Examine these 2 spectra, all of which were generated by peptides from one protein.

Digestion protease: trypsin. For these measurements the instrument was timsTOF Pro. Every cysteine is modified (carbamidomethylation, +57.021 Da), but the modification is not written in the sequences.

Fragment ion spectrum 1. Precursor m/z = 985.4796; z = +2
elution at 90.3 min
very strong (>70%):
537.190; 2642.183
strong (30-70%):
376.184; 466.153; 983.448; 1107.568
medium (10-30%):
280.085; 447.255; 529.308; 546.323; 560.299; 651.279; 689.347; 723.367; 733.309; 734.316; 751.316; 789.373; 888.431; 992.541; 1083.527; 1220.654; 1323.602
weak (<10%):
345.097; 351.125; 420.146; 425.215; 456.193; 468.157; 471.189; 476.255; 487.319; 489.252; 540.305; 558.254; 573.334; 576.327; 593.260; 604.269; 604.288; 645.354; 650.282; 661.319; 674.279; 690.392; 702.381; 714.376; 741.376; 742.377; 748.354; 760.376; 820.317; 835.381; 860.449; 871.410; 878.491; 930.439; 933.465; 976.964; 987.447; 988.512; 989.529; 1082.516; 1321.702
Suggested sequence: LFDVVDAQVMEYANDLK [99%]
Assignments: {"b3": 376.184, "y8": 983.448, "y5": 560.299, "y14-NH3^2": 789.373, "y6": 723.367, "b6": 689.347, "b8": 888.431, "b7": 760.376, "y9": 1082.516, "y13^2": 748.354, "parent-NH3^2": 976.964, "b7-H2O": 742.377, "a8": 860.449, "b8-NH3": 871.410, "y7-NH3": 835.381}

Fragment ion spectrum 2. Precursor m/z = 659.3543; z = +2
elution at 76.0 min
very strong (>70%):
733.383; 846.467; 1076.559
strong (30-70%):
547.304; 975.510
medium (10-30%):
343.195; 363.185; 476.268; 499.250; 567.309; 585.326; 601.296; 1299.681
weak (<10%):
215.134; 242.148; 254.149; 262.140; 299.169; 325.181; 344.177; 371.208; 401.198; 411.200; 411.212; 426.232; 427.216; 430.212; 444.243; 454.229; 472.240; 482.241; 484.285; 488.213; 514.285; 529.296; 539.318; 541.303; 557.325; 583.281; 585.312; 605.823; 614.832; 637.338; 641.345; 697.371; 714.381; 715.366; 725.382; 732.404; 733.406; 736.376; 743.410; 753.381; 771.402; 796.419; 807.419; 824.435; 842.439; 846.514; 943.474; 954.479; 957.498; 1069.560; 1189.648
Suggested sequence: AGLTELWAITDK [99%]
Assignments: {"y6": 733.383, "y9": 1076.559, "y7": 846.467, "y8": 975.510, "y5": 547.304, "y4": 476.268, "y3": 363.185, "b6": 585.326, "b6-H2O": 567.309, "b4": 343.195, "y6-H2O": 715.366, "b5": 472.240, "b5-H2O": 454.229, "b8-H2O": 824.435, "b8": 842.439, "int(GLTE)": 401.198, "b7": 771.402, "y8-H2O": 957.498, "b7-H2O": 753.381, "y11-H2O^2": 614.832, "a6": 557.325, "y10": 1189.648, "a7": 743.410, "int(LTE)": 344.177, "y2": 262.140, "b4-H2O": 325.181, "a5": 444.243, "int(LWA)": 371.208, "b3": 242.148, "y5-H2O": 529.296}

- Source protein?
  Multiple inositol polyphosphate phosphatase 1 (LOC116055165, A0A8C9ZC02, Sander lucioperca).

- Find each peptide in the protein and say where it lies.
  AGLTELWAITDK (187-198), LFDVVDAQVMEYANDLK (287-303).

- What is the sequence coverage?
  The covered part amounts to 29 of 465 residues (6%).